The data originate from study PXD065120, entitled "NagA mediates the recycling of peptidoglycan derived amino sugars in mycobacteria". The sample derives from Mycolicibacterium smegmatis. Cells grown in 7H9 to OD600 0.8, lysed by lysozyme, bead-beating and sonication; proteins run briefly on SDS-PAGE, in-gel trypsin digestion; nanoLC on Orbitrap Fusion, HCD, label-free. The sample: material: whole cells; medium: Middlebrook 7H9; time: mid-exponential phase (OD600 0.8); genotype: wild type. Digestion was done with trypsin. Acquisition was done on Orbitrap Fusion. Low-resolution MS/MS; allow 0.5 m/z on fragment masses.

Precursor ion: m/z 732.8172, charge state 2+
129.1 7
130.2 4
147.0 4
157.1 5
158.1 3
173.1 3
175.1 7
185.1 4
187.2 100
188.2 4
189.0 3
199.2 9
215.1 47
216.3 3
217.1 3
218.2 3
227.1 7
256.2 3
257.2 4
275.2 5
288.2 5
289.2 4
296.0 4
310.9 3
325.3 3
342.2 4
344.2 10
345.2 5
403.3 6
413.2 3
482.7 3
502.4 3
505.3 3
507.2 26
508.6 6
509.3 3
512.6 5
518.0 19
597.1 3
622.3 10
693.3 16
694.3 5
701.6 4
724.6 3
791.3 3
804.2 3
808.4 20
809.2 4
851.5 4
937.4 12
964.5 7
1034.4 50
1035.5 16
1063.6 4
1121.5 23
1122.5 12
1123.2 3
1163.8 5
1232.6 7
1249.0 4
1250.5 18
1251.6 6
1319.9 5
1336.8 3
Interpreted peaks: y1 +R = 175.1, y4 +SMN = 507.2, y5 +D = 622.3, y6 +A = 693.3, y7 +D = 808.4, y8 +E = 937.4, y9 +P = 1034.4, y9^2 = 518.0, y10 +S = 1121.5, y11 +E = 1250.5, b2 +TL = 215.1, b3 +E = 344.2, y1-H2O = 157.1, y7-NH3 = 791.3, b4-H2O = 413.2, a2 = 187.2, y6 isotope = 694.3, y7 isotope = 809.2, y9 isotope = 1035.5, y10 isotope = 1122.5, y11 isotope = 1251.6
Assignment: TLESPEDADSMNR
Match probability: 99%
Modified residues: none | Chemical formula: C57H93N17O26S | Theoretical neutral mass: 1463.6198 Da | Precursor mass error: +0.0 ppm | Matched intensity: 70% | Bonds covered: 9 of 12 | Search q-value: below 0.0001 | Precursor neutral mass: 1463.620 Da | Stretches of unproven order: T1-L2, S10-N12